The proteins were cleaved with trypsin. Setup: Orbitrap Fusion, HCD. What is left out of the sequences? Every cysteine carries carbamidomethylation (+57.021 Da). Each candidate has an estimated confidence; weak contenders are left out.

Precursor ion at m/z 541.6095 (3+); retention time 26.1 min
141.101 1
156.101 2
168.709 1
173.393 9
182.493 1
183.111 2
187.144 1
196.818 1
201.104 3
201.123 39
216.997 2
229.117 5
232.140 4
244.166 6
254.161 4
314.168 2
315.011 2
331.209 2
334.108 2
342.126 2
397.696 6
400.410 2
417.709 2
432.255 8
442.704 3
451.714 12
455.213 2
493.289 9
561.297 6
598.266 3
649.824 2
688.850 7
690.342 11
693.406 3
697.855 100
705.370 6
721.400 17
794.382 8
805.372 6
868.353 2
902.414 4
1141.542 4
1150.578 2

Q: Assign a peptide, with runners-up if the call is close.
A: DIPRPAAPDEETVGR [confident]

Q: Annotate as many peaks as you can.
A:
y2	232.140
y3	331.209
y4	432.255
y5	561.297
y6	690.342
y7	805.372
y8	902.414
y8++	451.714
y11	1141.542
y13++	697.855
b2	229.117
b7	721.400
y8-H2O++	442.704
y13-H2O++	688.850
a2	201.123
a7	693.406
internal PR	254.161
internal PRPAA	493.289